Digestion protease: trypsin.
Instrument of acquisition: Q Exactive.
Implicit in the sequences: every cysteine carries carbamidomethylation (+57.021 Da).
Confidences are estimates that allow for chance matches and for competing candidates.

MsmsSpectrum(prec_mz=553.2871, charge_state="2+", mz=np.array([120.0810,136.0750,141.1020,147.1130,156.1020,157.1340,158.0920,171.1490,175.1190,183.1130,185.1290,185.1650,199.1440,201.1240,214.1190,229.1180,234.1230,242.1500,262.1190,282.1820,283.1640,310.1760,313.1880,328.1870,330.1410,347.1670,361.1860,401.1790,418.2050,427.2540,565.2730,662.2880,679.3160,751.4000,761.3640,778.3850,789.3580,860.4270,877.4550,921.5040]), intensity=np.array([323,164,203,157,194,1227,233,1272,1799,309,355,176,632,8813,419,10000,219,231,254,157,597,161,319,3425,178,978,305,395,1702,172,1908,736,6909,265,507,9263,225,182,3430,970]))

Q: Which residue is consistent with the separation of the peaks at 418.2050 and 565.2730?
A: The two peaks differ by 147.0680; this matches phenylalanine (F), residue mass 147.0684.

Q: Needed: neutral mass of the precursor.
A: In daltons, 1104.560, from (m/z − 1.00728) × 2.

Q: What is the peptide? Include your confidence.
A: DLVVNFAGDR (0.99)

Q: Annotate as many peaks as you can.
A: b(2) = 229.1180, y(7) = 778.3850, a(2) = 201.1240, y(6) = 679.3160, y(8) = 877.4550, b(3) = 328.1870, y(5) = 565.2730, y(1) = 175.1190, y(4) = 418.2050, int VV-CO = 171.1490, y(3) = 347.1670, y(6)-NH3 = 662.2880, int VV = 199.1440, y(7)-NH3 = 761.3640, int VN = 214.1190, y(4)-NH3 = 401.1790, Imm-F = 120.0810, int VVN = 313.1880, int VNF = 361.1860, int NF = 262.1190, y(1)-NH3 = 158.0920, int NF-CO = 234.1230, y(8)-NH3 = 860.4270, y(3)-NH3 = 330.1410, b(4) = 427.2540, b(3)-H2O = 310.1760